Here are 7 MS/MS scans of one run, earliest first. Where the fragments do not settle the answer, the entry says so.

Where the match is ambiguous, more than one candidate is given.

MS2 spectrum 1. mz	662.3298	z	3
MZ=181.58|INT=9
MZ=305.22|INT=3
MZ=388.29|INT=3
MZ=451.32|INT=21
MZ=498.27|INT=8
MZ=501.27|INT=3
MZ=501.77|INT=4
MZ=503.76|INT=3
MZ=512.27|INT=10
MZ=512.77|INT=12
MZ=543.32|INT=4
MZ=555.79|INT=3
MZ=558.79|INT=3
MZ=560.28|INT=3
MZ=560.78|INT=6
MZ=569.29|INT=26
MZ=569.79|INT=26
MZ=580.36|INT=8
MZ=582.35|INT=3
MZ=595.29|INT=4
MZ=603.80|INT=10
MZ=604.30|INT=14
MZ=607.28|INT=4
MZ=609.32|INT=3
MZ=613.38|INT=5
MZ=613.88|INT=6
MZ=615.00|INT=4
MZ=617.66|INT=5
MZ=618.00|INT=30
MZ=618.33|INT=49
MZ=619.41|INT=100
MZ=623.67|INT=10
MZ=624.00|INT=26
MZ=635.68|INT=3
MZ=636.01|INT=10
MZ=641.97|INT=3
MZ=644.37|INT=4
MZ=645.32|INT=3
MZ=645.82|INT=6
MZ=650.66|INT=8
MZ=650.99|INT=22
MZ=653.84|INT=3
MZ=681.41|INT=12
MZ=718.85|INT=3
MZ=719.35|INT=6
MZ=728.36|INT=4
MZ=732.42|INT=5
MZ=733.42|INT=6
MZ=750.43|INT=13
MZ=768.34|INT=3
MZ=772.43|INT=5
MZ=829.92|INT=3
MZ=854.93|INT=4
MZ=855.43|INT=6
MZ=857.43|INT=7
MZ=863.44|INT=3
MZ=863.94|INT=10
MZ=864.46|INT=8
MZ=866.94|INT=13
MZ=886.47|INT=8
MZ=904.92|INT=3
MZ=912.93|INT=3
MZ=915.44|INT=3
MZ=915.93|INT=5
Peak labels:
y1	451.32
y2	580.36
y3	681.41
y7++	607.28
b2	543.32
b3	644.37
b4	772.43
b5	886.47
b6++	512.27
b7++	569.29
y4-H3PO4	750.43
y6-H3PO4++	501.27
b7-H2O++	560.28
b7-NH3++	560.78
b8-H3PO4++	603.80
b10-H3PO4++	718.85
cleaved tag	305.22
y6-H3PO4++ iso1	501.77
b6++ iso1	512.77
b7++ iso1	569.79
b8-H3PO4++ iso1	604.30
Candidate: [+304.2071]-THTQNHNS[+79.9663]TEK[+304.2071] [0.99]
Cleavages seen: 9 of 10
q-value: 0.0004

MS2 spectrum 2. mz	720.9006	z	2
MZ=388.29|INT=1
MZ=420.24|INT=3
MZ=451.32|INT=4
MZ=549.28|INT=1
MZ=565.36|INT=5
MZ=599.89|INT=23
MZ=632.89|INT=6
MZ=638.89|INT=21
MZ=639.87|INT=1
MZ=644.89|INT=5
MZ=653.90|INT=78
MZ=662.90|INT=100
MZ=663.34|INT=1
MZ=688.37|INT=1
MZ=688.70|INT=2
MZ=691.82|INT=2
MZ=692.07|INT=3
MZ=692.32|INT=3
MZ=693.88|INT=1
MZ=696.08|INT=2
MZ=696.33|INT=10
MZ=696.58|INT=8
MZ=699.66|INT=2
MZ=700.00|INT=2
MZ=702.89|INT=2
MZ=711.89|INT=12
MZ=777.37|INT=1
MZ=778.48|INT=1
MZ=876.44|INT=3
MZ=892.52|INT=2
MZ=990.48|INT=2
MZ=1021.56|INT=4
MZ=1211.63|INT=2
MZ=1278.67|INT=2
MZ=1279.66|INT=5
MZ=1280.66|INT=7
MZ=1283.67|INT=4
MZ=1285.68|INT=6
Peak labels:
y1	451.32
y2	565.36
y4	778.48
y5	892.52
y6	1021.56
b1	420.24
b2	549.28
b4	777.37
b5	876.44
b6	990.48
precursor-H2O++	711.89
Candidate: [+304.2071]-DENNVNK[+304.2071] [0.90]
Cleavages seen: 6 of 6
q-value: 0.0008

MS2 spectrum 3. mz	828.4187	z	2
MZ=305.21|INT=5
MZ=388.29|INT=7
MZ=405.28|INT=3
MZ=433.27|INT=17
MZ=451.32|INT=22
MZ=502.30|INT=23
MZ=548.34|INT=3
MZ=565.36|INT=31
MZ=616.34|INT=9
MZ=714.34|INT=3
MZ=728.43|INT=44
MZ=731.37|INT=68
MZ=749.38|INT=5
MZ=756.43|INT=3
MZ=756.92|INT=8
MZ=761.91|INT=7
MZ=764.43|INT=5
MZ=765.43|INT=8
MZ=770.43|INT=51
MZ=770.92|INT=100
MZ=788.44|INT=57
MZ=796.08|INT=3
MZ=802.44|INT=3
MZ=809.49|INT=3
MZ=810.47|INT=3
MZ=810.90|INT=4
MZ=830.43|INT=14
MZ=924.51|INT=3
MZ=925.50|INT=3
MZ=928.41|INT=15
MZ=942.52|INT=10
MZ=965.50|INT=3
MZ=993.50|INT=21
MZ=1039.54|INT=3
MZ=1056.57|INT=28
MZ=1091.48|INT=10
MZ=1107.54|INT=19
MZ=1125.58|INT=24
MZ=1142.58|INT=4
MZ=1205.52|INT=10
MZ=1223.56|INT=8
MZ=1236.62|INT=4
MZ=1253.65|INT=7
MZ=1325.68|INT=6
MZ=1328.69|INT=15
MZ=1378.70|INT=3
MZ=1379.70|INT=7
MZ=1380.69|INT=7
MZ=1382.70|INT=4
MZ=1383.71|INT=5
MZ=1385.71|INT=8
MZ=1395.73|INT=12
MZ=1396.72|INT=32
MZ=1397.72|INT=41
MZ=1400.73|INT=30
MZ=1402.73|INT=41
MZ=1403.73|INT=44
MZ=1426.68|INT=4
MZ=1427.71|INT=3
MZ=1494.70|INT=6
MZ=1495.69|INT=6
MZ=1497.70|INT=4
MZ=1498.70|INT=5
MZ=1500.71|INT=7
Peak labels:
y1	451.32
y2	565.36
y3	728.43
y5	942.52
y6	1056.57
y7	1223.56
b1	433.27
b5	928.41
b6	1091.48
b7	1205.52
y2-NH3	548.34
y4-H2O	809.49
y4-NH3	810.47
y5-H2O	924.51
y5-NH3	925.50
y6-NH3	1039.54
y7-H3PO4	1125.58
b2-H3PO4	502.30
b3-H3PO4	616.34
b4-H3PO4	731.37
b5-H3PO4	830.43
b6-H3PO4	993.50
b7-H3PO4	1107.54
a1	405.28
cleaved tag	305.21
Candidate: [+304.2071]-QS[+79.9663]NDVYNK[+304.2071] [0.99]
Cleavages seen: 6 of 7
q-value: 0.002

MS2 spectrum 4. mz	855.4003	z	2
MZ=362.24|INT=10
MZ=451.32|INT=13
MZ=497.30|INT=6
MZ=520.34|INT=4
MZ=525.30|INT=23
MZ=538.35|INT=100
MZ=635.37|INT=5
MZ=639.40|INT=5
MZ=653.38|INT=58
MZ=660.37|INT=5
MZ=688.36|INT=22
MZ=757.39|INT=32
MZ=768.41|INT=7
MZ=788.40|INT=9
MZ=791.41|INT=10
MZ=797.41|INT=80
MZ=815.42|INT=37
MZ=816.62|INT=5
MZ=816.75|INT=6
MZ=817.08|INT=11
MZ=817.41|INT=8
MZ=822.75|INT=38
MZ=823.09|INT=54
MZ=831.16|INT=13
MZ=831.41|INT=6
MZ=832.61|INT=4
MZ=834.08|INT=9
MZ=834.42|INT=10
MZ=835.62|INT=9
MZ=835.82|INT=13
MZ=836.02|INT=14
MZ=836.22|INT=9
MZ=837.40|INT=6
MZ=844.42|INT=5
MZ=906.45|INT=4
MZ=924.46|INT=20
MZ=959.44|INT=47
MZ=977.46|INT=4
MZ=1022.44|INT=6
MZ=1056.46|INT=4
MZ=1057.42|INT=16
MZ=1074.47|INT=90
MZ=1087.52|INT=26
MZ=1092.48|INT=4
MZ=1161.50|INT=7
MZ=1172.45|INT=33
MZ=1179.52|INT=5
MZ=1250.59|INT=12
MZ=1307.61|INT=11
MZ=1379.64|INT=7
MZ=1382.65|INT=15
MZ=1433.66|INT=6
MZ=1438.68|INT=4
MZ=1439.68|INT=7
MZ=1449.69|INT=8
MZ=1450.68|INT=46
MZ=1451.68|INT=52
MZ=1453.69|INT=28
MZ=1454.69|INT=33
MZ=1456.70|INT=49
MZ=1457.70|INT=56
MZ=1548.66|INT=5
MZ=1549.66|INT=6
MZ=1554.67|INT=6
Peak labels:
y1	451.32
y2	538.35
y3	653.38
y4	768.41
y6	1022.44
b1	362.24
b2	525.30
b3	688.36
b6	1057.42
b7	1172.45
y2-H2O	520.34
y3-H2O	635.37
y6-H3PO4	924.46
y7-H3PO4	1087.52
y8-H3PO4	1250.59
b4-H3PO4	757.39
b5-H3PO4	844.42
b6-H3PO4	959.44
b7-H3PO4	1074.47
b8-H3PO4	1161.50
a2	497.30
a3	660.37
Candidate: [+304.2071]-GYYS[+79.9663]SDDSK[+304.2071] [0.55]; alternatively [+304.2071]-GYYSS[+79.9663]DDSK[+304.2071] [0.40]
Positional isomers that this scan does not fully resolve.

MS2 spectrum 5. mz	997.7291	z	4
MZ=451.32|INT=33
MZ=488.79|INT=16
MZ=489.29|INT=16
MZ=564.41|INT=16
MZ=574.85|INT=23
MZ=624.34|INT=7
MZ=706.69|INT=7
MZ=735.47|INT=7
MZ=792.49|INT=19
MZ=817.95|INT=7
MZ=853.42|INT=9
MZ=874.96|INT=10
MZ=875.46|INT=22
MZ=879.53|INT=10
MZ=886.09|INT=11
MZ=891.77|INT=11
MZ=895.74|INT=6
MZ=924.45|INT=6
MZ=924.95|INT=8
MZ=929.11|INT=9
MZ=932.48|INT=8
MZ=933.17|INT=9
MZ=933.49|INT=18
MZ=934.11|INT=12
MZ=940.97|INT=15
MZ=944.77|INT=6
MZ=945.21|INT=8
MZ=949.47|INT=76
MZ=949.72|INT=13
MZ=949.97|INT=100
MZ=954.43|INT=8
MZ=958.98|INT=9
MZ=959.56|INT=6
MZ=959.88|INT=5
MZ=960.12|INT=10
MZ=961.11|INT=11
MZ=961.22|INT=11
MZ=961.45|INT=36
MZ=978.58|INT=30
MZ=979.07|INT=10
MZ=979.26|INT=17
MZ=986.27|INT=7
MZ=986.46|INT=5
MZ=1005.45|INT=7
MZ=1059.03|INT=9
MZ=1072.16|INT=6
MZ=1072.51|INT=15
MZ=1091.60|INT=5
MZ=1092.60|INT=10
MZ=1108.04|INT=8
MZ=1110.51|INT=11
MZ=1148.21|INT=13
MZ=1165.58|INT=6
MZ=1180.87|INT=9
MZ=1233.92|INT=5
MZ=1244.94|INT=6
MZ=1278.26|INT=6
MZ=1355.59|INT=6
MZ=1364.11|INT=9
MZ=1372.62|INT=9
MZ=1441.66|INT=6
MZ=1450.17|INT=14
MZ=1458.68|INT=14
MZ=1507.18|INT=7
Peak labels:
y1	451.32
y2	564.41
y4	735.47
y5	792.49
y6	879.53
y7++	488.79
y8	1091.60
b5-H3PO4++	574.85
b10-H3PO4++	874.96
y7++ iso1	489.29
Candidate: [+304.2071]-NK[+304.2071]LS[+79.9663]DQNNEDNHDVNNNNEDPSGGNLK[+304.2071] [0.90]
Cleavages seen: 7 of 26
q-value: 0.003

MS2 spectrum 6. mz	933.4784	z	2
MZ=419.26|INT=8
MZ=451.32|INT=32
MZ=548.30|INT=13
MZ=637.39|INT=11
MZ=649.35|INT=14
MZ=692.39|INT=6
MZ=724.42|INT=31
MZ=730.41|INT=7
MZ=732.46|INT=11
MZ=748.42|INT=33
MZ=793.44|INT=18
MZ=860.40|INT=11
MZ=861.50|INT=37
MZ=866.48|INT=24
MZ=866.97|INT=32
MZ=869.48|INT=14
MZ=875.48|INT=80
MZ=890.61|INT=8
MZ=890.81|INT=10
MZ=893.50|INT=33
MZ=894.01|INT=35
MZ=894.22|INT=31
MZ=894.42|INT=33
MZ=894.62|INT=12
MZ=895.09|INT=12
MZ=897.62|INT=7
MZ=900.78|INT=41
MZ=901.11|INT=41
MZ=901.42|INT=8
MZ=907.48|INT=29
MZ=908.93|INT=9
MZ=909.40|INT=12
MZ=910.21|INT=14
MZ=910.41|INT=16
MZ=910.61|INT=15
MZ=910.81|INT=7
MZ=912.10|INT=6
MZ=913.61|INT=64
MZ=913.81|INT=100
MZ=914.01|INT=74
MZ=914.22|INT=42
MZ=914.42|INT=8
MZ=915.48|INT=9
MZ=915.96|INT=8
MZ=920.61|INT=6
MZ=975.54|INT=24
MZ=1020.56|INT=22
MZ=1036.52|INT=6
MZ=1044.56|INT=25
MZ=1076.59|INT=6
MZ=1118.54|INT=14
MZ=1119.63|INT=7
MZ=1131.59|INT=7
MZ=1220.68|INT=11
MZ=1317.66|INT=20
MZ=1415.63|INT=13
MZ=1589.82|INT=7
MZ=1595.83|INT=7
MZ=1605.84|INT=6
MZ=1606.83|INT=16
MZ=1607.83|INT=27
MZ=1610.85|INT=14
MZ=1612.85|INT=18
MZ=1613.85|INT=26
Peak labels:
y1	451.32
y3	637.39
y4	724.42
y7	1118.54
b1	419.26
b2	548.30
b3	649.35
b4	748.42
b5	861.50
b6	975.54
b10	1415.63
y5-H3PO4	793.44
y6-H3PO4	907.48
y7-H3PO4	1020.56
y8-H3PO4	1119.63
y9-H3PO4	1220.68
b4-H2O	730.41
b7-H3PO4	1044.56
b8-H3PO4	1131.59
b10-H3PO4	1317.66
Candidate: [+304.2071]-NETVLNS[+79.9663]SGEK[+304.2071] [0.98]
Cleavages seen: 9 of 10
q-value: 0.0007

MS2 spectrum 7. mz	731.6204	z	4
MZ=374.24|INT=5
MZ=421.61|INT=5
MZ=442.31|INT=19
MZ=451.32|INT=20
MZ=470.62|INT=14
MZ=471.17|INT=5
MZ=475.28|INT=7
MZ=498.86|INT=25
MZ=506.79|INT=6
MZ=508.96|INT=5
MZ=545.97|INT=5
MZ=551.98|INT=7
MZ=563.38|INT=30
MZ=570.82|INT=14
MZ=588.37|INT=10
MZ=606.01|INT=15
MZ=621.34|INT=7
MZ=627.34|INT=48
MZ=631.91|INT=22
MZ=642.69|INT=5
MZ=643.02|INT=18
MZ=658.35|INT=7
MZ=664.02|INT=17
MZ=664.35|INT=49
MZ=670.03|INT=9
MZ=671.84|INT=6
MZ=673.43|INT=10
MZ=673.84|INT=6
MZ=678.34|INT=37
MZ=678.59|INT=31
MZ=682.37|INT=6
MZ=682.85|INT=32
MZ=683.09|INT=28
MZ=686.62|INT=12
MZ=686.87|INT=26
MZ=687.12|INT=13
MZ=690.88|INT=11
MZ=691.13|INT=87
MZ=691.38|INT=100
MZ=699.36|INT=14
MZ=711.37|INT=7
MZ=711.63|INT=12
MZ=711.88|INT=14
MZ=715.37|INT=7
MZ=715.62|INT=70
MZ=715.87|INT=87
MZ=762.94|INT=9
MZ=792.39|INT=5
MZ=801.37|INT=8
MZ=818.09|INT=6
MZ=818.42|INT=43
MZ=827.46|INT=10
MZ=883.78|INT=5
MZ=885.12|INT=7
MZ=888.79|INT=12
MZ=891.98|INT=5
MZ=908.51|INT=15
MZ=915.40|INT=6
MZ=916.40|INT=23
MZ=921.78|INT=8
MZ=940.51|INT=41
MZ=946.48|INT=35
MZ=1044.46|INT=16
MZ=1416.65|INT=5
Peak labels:
y1	451.32
y2++	442.31
y3++	498.86
y4++	563.38
y5++	631.91
y5+++	421.61
y6+++	470.62
y7++	762.94
y7+++	508.96
y8++	827.46
y8+++	551.98
y9++	891.98
y10++	940.51
y10+++	627.34
y11+++	670.03
y15+++	818.09
b4	801.37
b5	916.40
b6	1044.46
y10-CH4SO++	908.51
b2-H3PO4	475.28
b3-H3PO4	588.37
b5-H3PO4	818.42
b6-H3PO4	946.48
b10-H3PO4	1416.65
b13-H3PO4++	915.40
a3	658.35
precursor-CH4SO++++	715.62
internal-PEED	471.17
precursor-CH4SO++++ iso1	715.87
Candidate: [+304.2071]-S[+79.9663]TLDDQPEEDM[+15.9949]HEIK[+304.2071]K[+304.2071] [0.75]; alternatively [+304.2071]-ST[+79.9663]LDDQPEEDM[+15.9949]HEIK[+304.2071]K[+304.2071] [0.25]
Positional isomers that this scan does not fully resolve.

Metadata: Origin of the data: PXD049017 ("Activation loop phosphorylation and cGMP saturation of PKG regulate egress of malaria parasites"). Sample organism: Plasmodium falciparum 3D7. The digest was prepared with trypsin. Acquisition details: instrument Orbitrap Eclipse, fragmentation CID.